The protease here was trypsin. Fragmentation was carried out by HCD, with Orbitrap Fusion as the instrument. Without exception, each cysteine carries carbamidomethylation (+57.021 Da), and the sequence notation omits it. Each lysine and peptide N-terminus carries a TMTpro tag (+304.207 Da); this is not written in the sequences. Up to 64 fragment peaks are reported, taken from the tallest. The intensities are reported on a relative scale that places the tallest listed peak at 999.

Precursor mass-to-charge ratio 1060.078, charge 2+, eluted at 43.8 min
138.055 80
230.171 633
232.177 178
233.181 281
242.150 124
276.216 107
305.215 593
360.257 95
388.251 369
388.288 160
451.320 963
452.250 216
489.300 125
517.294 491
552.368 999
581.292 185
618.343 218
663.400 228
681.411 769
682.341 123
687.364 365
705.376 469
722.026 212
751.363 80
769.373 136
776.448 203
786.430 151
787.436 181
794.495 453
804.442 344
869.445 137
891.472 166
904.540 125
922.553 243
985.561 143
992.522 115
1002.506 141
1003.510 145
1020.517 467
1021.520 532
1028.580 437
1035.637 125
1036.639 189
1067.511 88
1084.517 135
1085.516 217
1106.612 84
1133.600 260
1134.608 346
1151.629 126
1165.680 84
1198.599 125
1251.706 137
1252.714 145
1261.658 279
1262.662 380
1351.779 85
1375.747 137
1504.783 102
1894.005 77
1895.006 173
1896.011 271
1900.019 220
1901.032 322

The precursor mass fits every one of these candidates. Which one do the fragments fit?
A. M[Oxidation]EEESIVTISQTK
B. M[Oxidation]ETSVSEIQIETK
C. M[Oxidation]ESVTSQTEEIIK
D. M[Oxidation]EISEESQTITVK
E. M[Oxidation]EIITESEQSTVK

Answer: B
Matched b and y ions by option: 4 for A, 12 for B, 5 for C, 3 for D and 3 for E.

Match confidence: near certain, 99%
Annotation: 305.215 is intact tag | 451.320 is y1 | 452.250 is b1 | 517.294 is b2-CH4SO | 552.368 is y2 | 581.292 is b2 | 618.343 is b3-CH4SO | 663.400 is y3-H2O | 681.411 is y3 | 682.341 is b3 | 705.376 is b4-CH4SO | 751.363 is b4-H2O | 769.373 is b4 | 794.495 is y4 | 804.442 is b5-CH4SO | 891.472 is b6-CH4SO | 904.540 is y5-H2O | 922.553 is y5 | 1020.517 is b7-CH4SO | 1021.520 is b7-CH4SO isotope | 1035.637 is y6 | 1084.517 is b7 | 1133.600 is b8-CH4SO | 1134.608 is b8-CH4SO isotope | 1251.706 is y8 | 1252.714 is y8 isotope | 1261.658 is b9-CH4SO | 1262.662 is b9-CH4SO isotope